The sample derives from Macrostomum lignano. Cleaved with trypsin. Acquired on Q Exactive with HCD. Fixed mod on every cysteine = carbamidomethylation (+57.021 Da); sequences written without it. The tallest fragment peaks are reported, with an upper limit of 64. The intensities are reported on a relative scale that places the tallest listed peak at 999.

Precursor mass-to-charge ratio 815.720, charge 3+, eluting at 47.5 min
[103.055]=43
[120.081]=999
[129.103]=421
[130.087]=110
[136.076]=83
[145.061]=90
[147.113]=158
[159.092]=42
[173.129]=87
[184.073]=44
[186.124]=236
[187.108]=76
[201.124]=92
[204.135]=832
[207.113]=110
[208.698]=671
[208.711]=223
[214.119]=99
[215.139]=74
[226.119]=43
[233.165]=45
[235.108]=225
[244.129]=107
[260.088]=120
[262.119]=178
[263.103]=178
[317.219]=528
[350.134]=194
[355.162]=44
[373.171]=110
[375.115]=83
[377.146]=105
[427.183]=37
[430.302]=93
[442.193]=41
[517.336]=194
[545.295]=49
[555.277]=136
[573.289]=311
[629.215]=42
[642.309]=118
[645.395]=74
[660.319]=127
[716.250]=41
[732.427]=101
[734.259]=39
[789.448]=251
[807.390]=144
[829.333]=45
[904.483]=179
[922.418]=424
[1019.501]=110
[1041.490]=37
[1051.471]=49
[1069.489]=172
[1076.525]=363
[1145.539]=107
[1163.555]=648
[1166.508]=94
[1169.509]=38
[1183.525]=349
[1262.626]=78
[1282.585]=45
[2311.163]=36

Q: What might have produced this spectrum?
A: KDESISFDFNVSGDDGSQSIIGK (confidence 0.99)

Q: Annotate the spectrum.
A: 120.08 Imm-F; 204.14 y2; 1163.56 y12; 317.22 y3; 922.42 b8; 129.10 y1-H2O; 1076.53 y11; 1183.53 b10; 573.29 b5; 789.45 y8; 186.12 y2-H2O; 235.11 int(SF); 517.34 y5; 350.13 int(SFD); 904.48 y9; 262.12 int(FN); 263.10 int(FD); 1069.49 b9; 147.11 y1; 807.39 b7; 555.28 b5-H2O; 660.32 b6; 260.09 int(SGD); 642.31 b6-H2O; 1019.50 y10; 207.11 int(SF-CO); 130.09 y1-NH3; 373.17 b3; 244.13 b2; 1145.54 y12-H2O; 377.15 int(DFN); 732.43 y7; 214.12 int(NV); 1166.51 b10-NH3; 430.30 y4; 201.12 int(SI); 145.06 int(SG); 173.13 int(SI-CO); 375.12 int(SGDD); 1262.63 y13; 187.11 y2-NH3; 645.40 y6; 545.30 a5; 1051.47 b9-H2O; 355.16 b3-H2O; 226.12 b2-H2O; 442.19 b4-H2O; 1041.49 a9

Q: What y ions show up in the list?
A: y1, y2, y3, y4, y5, y6, y7, y8, y9, y10, y11, y12 and y13.

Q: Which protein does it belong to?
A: SCO-spondin (BOX15_Mlig000138g1, A0A267FNX5), residues 1849 to 1871 (other genes whose proteins hold it: 5).

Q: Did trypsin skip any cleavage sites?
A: 1, located after K1.

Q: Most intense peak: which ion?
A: m/z 120.081 is labelled Imm-F, which refers to the immonium ion of phenylalanine.